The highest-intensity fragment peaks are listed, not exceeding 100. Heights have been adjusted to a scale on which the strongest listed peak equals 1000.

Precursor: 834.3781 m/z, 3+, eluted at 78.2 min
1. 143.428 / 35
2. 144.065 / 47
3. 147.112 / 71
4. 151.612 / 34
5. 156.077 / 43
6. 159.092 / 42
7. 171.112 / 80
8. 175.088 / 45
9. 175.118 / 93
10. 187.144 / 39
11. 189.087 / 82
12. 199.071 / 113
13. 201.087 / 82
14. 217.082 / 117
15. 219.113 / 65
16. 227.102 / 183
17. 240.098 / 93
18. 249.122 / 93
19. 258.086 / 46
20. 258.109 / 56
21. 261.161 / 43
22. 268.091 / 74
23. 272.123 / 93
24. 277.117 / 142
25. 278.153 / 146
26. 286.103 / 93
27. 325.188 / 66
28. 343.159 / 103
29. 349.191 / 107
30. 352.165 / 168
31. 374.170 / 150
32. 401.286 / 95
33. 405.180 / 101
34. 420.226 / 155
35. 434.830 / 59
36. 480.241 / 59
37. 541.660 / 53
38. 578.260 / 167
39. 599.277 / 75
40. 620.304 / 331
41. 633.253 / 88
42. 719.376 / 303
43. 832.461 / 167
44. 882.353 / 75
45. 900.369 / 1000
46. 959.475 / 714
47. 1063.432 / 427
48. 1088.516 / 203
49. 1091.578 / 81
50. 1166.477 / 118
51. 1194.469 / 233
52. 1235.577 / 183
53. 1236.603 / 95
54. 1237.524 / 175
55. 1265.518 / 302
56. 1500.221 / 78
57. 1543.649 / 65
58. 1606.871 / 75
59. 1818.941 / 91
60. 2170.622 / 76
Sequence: RSPEEEGDYMAFEQLVAEAAMK - near certain, 99%
Elemental formula: C107H165N27O38S2; Calculated mass: 2500.1250 Da; Precursor error: -5.0 ppm; Bond coverage: 12 of 21; Protein: DnaJ-like protein 1 (MMYC01_202559, A0A175W7P9); Residues: 480-501; Order taken from the database: R1-E5, E6-D8, F12-Q14, A17-E18
Annotation: 147.11 y1 +K | 278.15 y2 +M | 349.19 y3 +A | 420.23 y4 +A | 620.30 y6 +AE | 719.38 y7 +V | 832.46 y8 +L | 599.28 b5 | 900.37 b8 +EGD | 1063.43 b9 +Y | 1194.47 b10 +M | 1265.52 b11 +A | 633.25 b11++ | 882.35 b8-H2O | 1166.48 a10 | 171.11 internal VA | 201.09 internal AE | 219.11 internal AF | 227.10 internal PE | 240.10 internal EQ-H2O | 249.12 internal FE-CO | 258.11 internal EQ | 272.12 internal AEA | 277.12 internal FE | 343.16 internal AEAA

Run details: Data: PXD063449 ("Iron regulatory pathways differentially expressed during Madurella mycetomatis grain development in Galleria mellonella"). Organism(s): Madurella mycetomatis. Protease used: trypsin. The instrument was Q Exactive, and the fragmentation method was HCD.